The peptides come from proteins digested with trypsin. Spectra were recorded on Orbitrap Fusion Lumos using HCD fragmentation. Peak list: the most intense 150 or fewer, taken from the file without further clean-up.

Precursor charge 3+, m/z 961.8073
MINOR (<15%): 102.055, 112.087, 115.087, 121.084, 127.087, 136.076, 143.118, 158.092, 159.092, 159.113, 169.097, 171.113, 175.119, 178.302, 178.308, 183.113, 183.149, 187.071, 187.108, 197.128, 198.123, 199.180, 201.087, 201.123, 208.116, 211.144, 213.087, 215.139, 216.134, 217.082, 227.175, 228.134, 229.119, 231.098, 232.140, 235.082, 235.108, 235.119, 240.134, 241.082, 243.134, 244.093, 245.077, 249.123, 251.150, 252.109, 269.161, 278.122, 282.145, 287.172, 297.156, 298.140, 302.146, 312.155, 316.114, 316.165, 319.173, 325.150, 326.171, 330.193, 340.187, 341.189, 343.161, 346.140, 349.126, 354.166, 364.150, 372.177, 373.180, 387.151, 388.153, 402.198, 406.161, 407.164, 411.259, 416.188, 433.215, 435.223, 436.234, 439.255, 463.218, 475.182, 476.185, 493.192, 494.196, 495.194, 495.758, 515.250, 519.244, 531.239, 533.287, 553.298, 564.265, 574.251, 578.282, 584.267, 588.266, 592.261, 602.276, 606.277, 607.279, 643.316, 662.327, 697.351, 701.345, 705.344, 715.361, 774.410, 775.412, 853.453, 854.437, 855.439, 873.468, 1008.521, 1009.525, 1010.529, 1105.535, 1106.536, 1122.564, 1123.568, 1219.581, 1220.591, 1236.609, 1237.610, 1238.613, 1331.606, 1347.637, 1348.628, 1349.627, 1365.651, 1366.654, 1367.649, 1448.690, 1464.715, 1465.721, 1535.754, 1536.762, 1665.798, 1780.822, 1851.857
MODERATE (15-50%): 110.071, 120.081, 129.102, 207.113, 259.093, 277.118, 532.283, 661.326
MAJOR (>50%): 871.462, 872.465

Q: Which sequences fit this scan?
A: VSFEELISKADEAVENNHPLEVNSGR
Conf.: high
Alternatives: none close

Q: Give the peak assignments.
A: y8 = 871.462 | y8 13C = 872.465 | imm(F) = 120.081 | imm(H) = 110.071 | internal-EE = 259.093 | internal-FE = 277.118 | y5 = 532.283 | y6 = 661.326 | internal-SF-CO = 207.113 | internal-SF = 235.108 | internal-FEE = 406.161 | internal-SFEE = 493.192 | y9 = 1008.521 | b3-H2O = 316.165 | y1 = 175.119 | internal-PLE = 340.187 | y4 = 433.215 | internal-SFE = 364.150 | internal-SK = 216.134 | internal-ADE = 316.114 | y11 = 1236.609 | internal-HP = 235.119 | y12 13C = 1366.654 | y8 13C2 = 873.468 | internal-FE-CO = 249.123 | y9 13C = 1009.525 | internal-PL-CO = 183.149 | y12 = 1365.651 | internal-EEL = 372.177 | internal-EL = 243.134 | y7 = 774.410 | y11 13C = 1237.610 | y8-NH3 = 854.437 | internal-PL = 211.144 | internal-ADEA = 387.151 | b2 = 187.108 | y10 = 1122.564 | internal-EE-H2O = 241.082 | y4-NH3 = 416.188 | y5 13C = 533.287 | internal-EL-CO = 215.139 | y13 13C = 1465.721 | internal-IS = 201.123 | y10 13C = 1123.568 | internal-AD = 187.071 | internal-DE = 245.077 | y12-NH3 13C = 1349.627 | internal-SFE-H2O = 346.140 | y7 13C = 775.412 | y13 = 1464.715 | y1-NH3 = 158.092 | b5 = 592.261 | y6 13C = 662.327 | internal-PLEV = 439.255 | a2 = 159.113 | y3 = 319.173 | internal-SKAD = 402.198 | y8-H2O = 853.453 | internal-VE = 229.119 | y12-NH3 = 1348.628 | internal-FEE 13C = 407.164 | b13-H2O^2+ = 701.345 | internal-EEL-H2O = 354.166 | internal-SFEE 13C = 494.196 | y8-NH3 13C = 855.439 | imm(F) 13C = 121.084 | internal-FEEL = 519.244 | y14 13C = 1536.762 | internal-SKA-H2O = 269.161 | internal-LI-CO = 199.180 | imm(E) = 102.055 | y11-NH3 = 1219.581 | b4 = 463.218 | b6 = 705.344 | y14 = 1535.754 | internal-NH = 252.109 | y2 = 232.140 | internal-VEN = 343.161 | y11 13C2 = 1238.613 | a4 = 435.223 | y6-H2O = 643.316 | internal-IS-H2O = 183.113 | internal-EE-CO = 231.098 | y3-NH3 = 302.146 | internal-VEN-H2O = 325.150 | internal-EA = 201.087 | internal-FE 13C = 278.122 | y10-NH3 = 1105.535 | y11-NH3 13C = 1220.591 | internal-LI = 227.175 | internal-EEL 13C = 373.180 | y9 13C2 = 1010.529 | internal-SK-H2O = 198.123 | internal-AV = 171.113 | y9-H2O^2+ = 495.758 | imm(R-NH3) = 112.087 | y10-NH3 13C = 1106.536 | internal-DE-CO = 217.082 | y8^2+ = 436.234 | b5-H2O = 574.251 | a5 = 564.265 | internal-PLE 13C = 341.189 | b2-H2O = 169.097 | internal-ENNH = 495.194 | internal-SKA = 287.172 | y12-H2O = 1347.637 | internal-PLEVN = 553.298 | internal-FEE-H2O = 388.153 | internal-EN = 244.093 | internal-AV-CO = 143.118 | y12 13C2 = 1367.649 | internal-SF-CO 13C = 208.116

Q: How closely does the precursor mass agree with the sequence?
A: By calculation the m/z is 961.8088, which means an error of -1.6 ppm.

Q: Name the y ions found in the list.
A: y1, y2, y3, y4, y5, y6, y7, y8, y9, y10, y11, y12, y13 and y14.

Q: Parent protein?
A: Hemocyanin subunit 3 (A0A0U1ZX76), residues 552 to 577; it is shared, with other genes numbering 1.